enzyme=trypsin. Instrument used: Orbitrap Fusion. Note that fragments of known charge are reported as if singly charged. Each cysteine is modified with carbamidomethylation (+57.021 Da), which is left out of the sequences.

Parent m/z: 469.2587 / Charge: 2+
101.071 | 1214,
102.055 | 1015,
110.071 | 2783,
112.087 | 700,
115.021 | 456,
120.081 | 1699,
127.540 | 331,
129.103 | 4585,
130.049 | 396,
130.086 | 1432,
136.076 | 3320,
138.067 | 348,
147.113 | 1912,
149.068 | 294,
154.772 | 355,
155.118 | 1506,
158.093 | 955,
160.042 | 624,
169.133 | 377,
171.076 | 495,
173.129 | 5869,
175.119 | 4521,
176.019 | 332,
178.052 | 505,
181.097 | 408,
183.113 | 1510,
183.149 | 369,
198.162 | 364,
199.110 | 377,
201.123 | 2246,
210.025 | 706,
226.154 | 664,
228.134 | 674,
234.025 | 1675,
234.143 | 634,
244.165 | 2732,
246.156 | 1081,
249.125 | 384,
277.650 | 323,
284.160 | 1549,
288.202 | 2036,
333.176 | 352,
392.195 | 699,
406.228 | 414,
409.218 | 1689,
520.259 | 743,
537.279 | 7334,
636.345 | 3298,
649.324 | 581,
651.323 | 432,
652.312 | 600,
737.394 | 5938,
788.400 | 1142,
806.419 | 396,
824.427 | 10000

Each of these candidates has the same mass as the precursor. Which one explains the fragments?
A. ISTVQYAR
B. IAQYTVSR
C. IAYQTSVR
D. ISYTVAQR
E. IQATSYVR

ISTVQYAR, option A.

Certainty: high
Assigned peaks: 101.071 = Imm-Q, 112.087 = Imm-R-NH3, 136.076 = Imm-Y, 158.093 = y1-NH3, 173.129 = a2, 175.119 = y1, 183.113 = b2-H2O, 201.123 = b2, 228.134 = internal VQ, 246.156 = y2, 284.160 = b3-H2O, 392.195 = y3-NH3, 409.218 = y3, 537.279 = y4, 636.345 = y5, 737.394 = y6, 806.419 = y7-H2O, 824.427 = y7